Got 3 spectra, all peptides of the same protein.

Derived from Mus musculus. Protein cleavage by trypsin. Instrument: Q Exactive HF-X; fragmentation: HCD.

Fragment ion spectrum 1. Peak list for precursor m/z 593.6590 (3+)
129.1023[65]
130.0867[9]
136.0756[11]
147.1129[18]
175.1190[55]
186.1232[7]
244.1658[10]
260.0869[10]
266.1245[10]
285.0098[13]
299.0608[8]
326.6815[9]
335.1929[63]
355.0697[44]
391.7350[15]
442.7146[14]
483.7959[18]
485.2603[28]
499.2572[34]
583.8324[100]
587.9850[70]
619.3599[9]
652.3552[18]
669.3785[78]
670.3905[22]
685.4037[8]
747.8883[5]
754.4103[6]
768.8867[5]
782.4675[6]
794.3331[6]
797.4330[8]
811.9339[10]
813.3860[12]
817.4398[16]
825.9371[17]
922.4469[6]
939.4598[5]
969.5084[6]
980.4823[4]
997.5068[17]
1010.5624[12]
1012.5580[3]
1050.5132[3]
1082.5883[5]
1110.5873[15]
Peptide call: KGSGPDRDAILPGSRPR 99%
Labelled peaks: 175.1190 y(1) | 669.3785 y(6) | 335.1929 y(6)^2 | 782.4675 y(7) | 391.7350 y(7)^2 | 483.7959 y(9)^2 | 619.3599 y(11)^2 | 797.4330 y(15)^2 | 825.9371 y(16)^2 | 186.1232 b(2) | 813.3860 b(8) | 442.7146 b(9)^2 | 997.5068 b(10) | 499.2572 b(10)^2 | 1110.5873 b(11) | 652.3552 y(6)-NH3 | 326.6815 y(6)-NH3^2 | 980.4823 b(10)-NH3 | 969.5084 a(10) | 1082.5883 a(11) | 587.9850 p-NH3^3

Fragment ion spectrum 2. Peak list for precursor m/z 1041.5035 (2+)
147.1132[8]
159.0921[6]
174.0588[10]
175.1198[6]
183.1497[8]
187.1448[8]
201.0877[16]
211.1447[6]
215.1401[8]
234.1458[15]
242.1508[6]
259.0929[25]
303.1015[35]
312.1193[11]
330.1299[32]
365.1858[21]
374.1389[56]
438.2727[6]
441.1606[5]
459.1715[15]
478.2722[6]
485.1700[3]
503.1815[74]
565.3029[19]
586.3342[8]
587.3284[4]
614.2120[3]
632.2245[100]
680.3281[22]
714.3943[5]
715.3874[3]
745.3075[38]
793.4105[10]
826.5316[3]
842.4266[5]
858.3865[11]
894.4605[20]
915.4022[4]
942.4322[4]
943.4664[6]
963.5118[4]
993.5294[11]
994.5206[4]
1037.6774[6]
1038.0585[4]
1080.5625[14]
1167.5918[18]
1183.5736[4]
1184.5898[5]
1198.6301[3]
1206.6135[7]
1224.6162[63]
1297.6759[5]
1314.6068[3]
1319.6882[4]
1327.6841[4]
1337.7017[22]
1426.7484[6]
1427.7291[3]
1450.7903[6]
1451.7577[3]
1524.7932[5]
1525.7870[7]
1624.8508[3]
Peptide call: [+42.0106]-MEAEELIGSSVTIDSIMSK 99%
Labelled peaks: 147.1132 y(1) | 234.1458 y(2) | 365.1858 y(3) | 478.2722 y(4) | 565.3029 y(5) | 680.3281 y(6) | 793.4105 y(7) | 894.4605 y(8) | 993.5294 y(9) | 1080.5625 y(10) | 1167.5918 y(11) | 1224.6162 y(12) | 1337.7017 y(13) | 1450.7903 y(14) | 174.0588 b(1) | 303.1015 b(2) | 374.1389 b(3) | 503.1815 b(4) | 632.2245 b(5) | 745.3075 b(6) | 858.3865 b(7) | 1206.6135 y(12)-H2O | 1319.6882 y(13)-H2O | 485.1700 b(4)-H2O | 614.2120 b(5)-H2O | 187.1448 internal TI-CO | 201.0877 internal EA | 215.1401 internal TI | 259.0929 internal EE | 312.1193 internal EAE-H2O | 330.1299 internal EAE | 459.1715 internal EAEE

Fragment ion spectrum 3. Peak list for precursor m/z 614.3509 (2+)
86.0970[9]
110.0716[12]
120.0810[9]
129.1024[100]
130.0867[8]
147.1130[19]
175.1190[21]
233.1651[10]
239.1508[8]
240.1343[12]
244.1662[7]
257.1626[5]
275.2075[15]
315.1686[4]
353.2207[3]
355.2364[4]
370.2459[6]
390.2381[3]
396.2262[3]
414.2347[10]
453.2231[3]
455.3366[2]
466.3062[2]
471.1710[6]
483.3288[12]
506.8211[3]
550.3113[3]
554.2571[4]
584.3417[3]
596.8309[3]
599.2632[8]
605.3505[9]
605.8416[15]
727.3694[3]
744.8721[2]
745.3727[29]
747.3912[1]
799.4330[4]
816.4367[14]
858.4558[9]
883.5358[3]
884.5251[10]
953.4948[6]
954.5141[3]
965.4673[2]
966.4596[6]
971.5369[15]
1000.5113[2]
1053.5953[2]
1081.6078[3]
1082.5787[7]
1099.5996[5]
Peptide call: KQLLPEEDKK 99%
Labelled peaks: 147.1130 y(1) | 275.2075 y(2) | 390.2381 y(3) | 745.3727 y(6) | 858.4558 y(7) | 971.5369 y(8) | 1099.5996 y(9) | 550.3113 y(9)^2 | 257.1626 b(2) | 370.2459 b(3) | 483.3288 b(4) | 953.4948 b(8) | 129.1024 y(1)-H2O | 130.0867 y(1)-NH3 | 727.3694 y(6)-H2O | 954.5141 y(8)-NH3 | 1082.5787 y(9)-NH3 | 239.1508 b(2)-H2O | 240.1343 b(2)-NH3 | 353.2207 b(3)-NH3 | 466.3062 b(4)-NH3 | 455.3366 a(4) | 605.3505 p-H2O^2 | 605.8416 p-NH3^2 | 355.2364 internal QLL | 471.1710 internal PEED | 599.2632 internal PEEDK | 86.0970 L/I immonium

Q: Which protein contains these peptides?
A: Dual specificity protein kinase TTK (Ttk, P35761).

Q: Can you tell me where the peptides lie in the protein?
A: MEAEELIGSSVTIDSIMSK (1-19), KQLLPEEDKK (188-197), KGSGPDRDAILPGSRPR (322-338).

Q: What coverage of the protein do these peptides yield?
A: covered=46; length=856 residues; coverage=5%